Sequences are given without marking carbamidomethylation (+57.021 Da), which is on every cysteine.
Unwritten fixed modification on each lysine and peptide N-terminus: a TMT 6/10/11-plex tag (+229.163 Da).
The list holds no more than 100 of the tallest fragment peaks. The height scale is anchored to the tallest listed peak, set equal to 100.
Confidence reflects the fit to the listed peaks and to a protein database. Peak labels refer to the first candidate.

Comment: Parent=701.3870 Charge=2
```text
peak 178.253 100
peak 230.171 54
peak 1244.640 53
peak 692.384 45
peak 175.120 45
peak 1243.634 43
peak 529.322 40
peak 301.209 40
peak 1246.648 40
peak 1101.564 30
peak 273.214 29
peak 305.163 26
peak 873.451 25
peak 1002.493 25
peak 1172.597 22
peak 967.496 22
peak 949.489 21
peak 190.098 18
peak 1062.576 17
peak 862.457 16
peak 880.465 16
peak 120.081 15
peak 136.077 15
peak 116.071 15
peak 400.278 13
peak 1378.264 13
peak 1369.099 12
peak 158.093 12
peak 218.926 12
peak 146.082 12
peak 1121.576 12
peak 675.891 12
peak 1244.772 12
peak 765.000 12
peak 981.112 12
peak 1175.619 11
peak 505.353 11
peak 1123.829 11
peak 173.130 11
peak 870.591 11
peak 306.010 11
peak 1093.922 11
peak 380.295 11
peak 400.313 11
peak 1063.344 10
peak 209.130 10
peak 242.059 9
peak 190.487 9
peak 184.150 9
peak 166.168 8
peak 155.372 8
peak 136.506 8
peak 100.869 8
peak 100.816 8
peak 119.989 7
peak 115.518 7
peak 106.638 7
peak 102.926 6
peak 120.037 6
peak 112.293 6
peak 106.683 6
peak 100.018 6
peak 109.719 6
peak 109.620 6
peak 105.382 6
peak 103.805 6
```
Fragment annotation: 175.12 y1, 873.45 y7, 1002.49 y8, 1101.56 y9, 301.21 b1, 400.28 b2, 529.32 b3, 692.38 b4, 880.47 b6, 967.50 b7, 158.09 y1-NH3, 305.16 y2-NH3, 862.46 b6-H2O, 949.49 b7-H2O, 1062.58 b8-H2O, 273.21 a1, 120.08 imm F, 136.08 imm Y, 230.17 cleaved tag
Best hit: AVEYTSSIFR, 99%
Modified residues: only the fixed ones
Formula: C61[13C]4H101N14[15N]O19
Mass error: +6.5 ppm
Protein: Transcriptional regulator, TetR family (Dhaf_1939, B8FR64)
Precursor neutral mass: 1400.759 Da
Residues whose order the peaks leave open: T5-S6, I8-F9

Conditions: Source species: Desulfitobacterium hafniense DCB-2. Recorded for this sample: strain: DCB-2; material: cells; extract: OFF-Gel peptide fraction; fraction: 08. The peptides come from proteins digested with trypsin. Fragmentation was carried out by HCD, with Orbitrap Fusion Lumos as the instrument.